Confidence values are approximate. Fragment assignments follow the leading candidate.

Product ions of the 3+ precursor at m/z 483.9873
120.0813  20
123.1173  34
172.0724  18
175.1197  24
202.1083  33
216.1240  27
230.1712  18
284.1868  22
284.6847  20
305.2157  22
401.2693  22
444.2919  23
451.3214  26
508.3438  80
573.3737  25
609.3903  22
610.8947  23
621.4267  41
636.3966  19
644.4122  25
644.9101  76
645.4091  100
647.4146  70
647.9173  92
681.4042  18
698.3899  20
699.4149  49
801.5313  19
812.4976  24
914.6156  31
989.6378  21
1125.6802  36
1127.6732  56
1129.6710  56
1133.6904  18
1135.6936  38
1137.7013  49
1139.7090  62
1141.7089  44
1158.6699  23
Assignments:
508.3438 → y2
699.4149 → b4-NH3
621.4267 → y3
451.3214 → y1
812.4976 → b5-NH3
305.2157 → intact tag
989.6378 → y7
Call: (tmtpro)-RPASLIGK(tmtpro)
Estimated confidence: 99%
Elemental formula: C53[13C]14H118N14[15N]4O16 | Calculated mass: 1448.9324 Da | Precursor error: +5.3 ppm | Share of listed intensity explained: 18% | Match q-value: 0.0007 | Species: Mus musculus

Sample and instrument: The sample material stems from Mus musculus. The sample: run type: fraction series; material: cerebellum; fraction: 30. The proteins were cleaved with trypsin. Instrument and fragmentation method: Orbitrap Exploris 480, HCD.